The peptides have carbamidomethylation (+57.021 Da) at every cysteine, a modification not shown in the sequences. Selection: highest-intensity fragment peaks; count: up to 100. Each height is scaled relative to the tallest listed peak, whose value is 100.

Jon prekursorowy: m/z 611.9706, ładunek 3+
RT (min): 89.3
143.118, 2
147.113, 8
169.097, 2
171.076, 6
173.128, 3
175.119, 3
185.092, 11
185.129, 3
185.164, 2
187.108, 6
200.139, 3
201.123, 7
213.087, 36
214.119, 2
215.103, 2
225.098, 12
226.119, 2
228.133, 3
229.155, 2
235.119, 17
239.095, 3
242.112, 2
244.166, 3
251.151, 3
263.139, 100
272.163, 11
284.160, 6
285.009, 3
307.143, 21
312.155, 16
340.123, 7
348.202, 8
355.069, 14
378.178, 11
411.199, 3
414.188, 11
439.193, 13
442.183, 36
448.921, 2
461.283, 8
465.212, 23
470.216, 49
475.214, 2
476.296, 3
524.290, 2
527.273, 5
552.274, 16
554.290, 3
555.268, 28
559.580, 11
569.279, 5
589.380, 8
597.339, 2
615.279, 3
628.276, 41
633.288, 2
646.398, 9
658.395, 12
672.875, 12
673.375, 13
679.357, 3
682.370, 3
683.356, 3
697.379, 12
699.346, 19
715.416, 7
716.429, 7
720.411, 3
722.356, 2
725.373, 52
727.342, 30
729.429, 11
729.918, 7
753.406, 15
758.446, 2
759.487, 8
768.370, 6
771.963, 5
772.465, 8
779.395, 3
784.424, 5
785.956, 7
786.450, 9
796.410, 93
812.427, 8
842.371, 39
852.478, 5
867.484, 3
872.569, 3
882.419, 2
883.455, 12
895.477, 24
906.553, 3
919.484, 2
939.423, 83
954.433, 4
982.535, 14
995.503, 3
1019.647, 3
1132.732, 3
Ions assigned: 147.113: y1 +K; 307.143: y2 +C; 378.178: y3 +A; 465.212: y4 +S; 628.276: y5 +Y; 727.342: y6 +V; 842.371: y7 +D; 939.423: y8 +P; 470.216: y8^2; 442.183: b4; 555.268: b5 +I; 725.373: b7 +GI; 796.410: b8 +A; 895.477: b9 +V; 414.188: a4; 527.273: a5; 697.379: a7; 867.484: a9; 185.092: int. PD-CO; 185.129: int. IA; 187.108: int. DV-CO; 213.087: int. PD; 215.103: int. DV; 251.151: int. HI; 263.139: int. VY; 312.155: int. VPD; 633.288: int. PDVYSA
Possible sequences:
  [Carbamyl]-GFGHIGIAVPDVYSACK, firm, 99%
Modifications: carbamylation on the N-terminus
Molecular formula: C82H124N22O24S
Error: +1.1 ppm
Explained intensity: 63%
Organism: Homo sapiens
Observed mass: 1832.890 Da

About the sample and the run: Species: Homo sapiens. The sample: strain: NB4; material: cells; medium: RPMI-1640; method: label-free nanoLC-MS/MS, Q Exactive, Top10 HCD. Peptides were produced with trypsin as the protease. Tandem mass spectra were obtained by HCD.